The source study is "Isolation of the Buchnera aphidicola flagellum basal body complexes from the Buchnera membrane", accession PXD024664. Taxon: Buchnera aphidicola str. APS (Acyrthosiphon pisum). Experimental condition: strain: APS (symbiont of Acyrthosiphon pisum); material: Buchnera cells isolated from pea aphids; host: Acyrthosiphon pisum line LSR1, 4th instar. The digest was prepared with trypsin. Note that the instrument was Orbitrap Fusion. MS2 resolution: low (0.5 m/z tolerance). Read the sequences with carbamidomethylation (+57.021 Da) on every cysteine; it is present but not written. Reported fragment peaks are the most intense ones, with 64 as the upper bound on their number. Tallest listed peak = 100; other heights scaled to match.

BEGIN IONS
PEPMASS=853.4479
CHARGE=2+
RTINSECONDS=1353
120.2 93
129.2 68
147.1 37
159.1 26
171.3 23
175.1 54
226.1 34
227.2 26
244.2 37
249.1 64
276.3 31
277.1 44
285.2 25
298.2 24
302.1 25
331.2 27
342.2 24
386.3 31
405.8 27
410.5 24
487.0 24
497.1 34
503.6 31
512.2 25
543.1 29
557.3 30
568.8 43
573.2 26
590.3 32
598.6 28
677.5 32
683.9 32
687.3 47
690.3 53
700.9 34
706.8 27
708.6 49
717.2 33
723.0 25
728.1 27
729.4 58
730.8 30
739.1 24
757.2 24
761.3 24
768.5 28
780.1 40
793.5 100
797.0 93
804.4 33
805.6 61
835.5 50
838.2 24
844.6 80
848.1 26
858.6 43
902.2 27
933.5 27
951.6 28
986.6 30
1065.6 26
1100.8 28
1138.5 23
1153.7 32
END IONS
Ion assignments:
- 175.1: y1+
- 729.4: y6+
- 858.6: y7+
- 986.6: y8+
- 1100.8: y9+
- 768.5: y13++
- 797.0: y14++
- 171.3: b2+
- 844.6: prec-H2O++
Leading candidate: IGSCTSNKEIITNLR
How sure: high
Formula: C70H124N22O25S | Calculated mass: 1704.8829 Da | Precursor mass error: -1.0 ppm | Cleavages seen: 7 of 14 | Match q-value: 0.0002 | Precursor neutral mass: 1704.881 Da | Residues whose order the peaks leave open: S3-S6, I10-L14